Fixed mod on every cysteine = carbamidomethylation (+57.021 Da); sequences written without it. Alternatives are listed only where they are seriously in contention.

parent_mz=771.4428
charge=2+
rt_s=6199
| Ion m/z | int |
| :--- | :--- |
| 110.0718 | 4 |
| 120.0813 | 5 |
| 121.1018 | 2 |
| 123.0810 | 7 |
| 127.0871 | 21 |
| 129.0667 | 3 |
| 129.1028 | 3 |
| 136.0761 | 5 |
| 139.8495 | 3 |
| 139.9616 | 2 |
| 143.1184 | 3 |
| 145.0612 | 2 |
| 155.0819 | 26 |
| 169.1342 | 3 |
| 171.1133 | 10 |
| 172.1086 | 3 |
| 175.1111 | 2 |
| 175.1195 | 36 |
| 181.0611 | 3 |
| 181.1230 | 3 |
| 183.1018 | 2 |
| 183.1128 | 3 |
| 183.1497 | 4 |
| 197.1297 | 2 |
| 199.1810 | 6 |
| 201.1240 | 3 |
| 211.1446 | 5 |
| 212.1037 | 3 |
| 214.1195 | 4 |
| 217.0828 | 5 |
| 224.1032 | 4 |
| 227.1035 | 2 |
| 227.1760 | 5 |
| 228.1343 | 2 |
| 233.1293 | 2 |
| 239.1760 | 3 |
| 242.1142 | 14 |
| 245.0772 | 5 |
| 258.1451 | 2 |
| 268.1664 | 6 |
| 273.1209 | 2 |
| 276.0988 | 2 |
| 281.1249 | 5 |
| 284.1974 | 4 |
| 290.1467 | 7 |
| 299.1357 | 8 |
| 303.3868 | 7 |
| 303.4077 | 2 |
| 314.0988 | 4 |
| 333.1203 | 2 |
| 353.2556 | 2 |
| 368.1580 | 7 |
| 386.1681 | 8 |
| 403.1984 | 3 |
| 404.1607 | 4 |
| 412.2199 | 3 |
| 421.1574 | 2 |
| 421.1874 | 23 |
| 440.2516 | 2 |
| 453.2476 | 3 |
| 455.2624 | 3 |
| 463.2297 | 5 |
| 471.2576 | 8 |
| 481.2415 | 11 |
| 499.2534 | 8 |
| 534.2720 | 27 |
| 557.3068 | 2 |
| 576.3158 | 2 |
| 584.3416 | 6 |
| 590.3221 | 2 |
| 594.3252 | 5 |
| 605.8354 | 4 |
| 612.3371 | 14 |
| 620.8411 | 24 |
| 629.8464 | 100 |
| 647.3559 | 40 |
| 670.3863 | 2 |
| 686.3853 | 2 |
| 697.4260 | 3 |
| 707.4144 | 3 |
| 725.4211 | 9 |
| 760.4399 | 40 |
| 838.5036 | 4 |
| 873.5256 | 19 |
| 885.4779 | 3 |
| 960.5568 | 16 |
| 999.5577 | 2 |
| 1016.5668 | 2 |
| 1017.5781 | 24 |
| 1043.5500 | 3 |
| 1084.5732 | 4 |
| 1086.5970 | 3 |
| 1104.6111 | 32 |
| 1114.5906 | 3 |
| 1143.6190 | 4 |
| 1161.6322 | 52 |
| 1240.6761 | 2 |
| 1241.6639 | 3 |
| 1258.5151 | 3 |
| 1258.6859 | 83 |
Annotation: 175.1195 -> y1 +R, 290.1467 -> y2 +D, 421.1874 -> y3 +M, 534.2720 -> y4 +I, 647.3559 -> y5 +L, 760.4399 -> y6 +L, 873.5256 -> y7 +L, 960.5568 -> y8 +S, 1017.5781 -> y9 +G, 1104.6111 -> y10 +S, 1161.6322 -> y11 +G, 1258.6859 -> y12 +P, 629.8464 -> y12++, 686.3853 -> y13++ +I, 171.1133 -> b2 +LG, 284.1974 -> b3 +I, 273.1209 -> y2-NH3, 404.1607 -> y3-NH3, 1086.5970 -> y10-H2O, 1143.6190 -> y11-H2O, 1240.6761 -> y12-H2O, 1241.6639 -> y12-NH3, 620.8411 -> y12-H2O++, 143.1184 -> a2, 127.0871 -> int PG-CO, 145.0612 -> int GS, 155.0819 -> int PG, 183.1128 -> int SL-H2O, 183.1497 -> int IP-CO, 199.1810 -> int LL-CO, 201.1240 -> int SL, 211.1446 -> int IP, 224.1032 -> int PGS-H2O, 227.1760 -> int LL, 242.1142 -> int PGS, 258.1451 -> int GSL, 268.1664 -> int GIP, 299.1357 -> int PGSG, 386.1681 -> int PGSGS, 499.2534 -> int PGSGSL
Leading candidate: LGIPGSGSLLLIMDR (confidence 99%)
Mods: none
Monoisotopic mass: 1540.8647 Da
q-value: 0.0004
Order taken from the database: L1-G2

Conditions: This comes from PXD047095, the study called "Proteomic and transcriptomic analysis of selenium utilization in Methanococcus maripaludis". Taxon: Methanococcus maripaludis. The sample: strain: JJ (DSM 2067); genome: CP026606; material: cells; medium: McSe medium. The proteins were cleaved with trypsin. Spectra were recorded on Q Exactive using HCD fragmentation.